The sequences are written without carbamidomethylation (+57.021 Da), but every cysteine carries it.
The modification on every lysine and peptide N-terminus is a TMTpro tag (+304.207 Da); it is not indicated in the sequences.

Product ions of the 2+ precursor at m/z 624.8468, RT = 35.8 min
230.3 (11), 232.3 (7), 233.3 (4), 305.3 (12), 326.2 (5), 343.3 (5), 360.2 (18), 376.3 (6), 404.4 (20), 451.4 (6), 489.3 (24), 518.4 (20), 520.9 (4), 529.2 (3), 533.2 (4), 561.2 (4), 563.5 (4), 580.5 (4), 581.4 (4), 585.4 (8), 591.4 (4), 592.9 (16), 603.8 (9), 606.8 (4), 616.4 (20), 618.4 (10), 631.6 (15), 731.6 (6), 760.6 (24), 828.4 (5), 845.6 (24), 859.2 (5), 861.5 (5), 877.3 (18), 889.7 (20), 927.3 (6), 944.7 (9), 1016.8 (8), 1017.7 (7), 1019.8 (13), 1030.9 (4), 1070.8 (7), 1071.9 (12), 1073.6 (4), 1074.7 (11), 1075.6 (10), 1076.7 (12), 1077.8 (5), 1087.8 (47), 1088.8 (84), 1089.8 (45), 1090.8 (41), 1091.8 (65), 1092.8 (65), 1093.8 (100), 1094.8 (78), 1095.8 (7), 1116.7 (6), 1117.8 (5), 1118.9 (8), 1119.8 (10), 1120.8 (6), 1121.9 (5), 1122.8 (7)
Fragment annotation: 232.3 y2+ | 343.3 y3-NH3+ | 360.2 y3+ | 376.3 a1+ | 404.4 b1+ | 489.3 y4+ | 518.4 b2+ | 618.4 y5+ | 631.6 b3+ | 731.6 y6+ | 760.6 b4+ | 828.4 y7-NH3+ | 845.6 y7+ | 889.7 b5+ | 1074.7 b7+
Sequence: VNLEEQGR, 99%
Modifications: only the fixed ones; Molecular formula: C46[13C]7H90N14[15N]2O18; Theoretical neutral mass: 1247.6795 Da; Source protein: Histone-lysine N-methyltransferase SETD2 (Setd2, E9Q5F9); Organism: Mus musculus; Observed mass: 1247.679 Da; Residues the ladder does not order: none

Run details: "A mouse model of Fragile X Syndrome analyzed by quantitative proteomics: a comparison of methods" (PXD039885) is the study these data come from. The analysed material came from Mus musculus. The sample: material: cerebellum; tmt mix: wild type and Fmr1 knockout. The protease used was trypsin. Measured on Orbitrap Eclipse (HCD). Fragment tolerance: 0.5 m/z.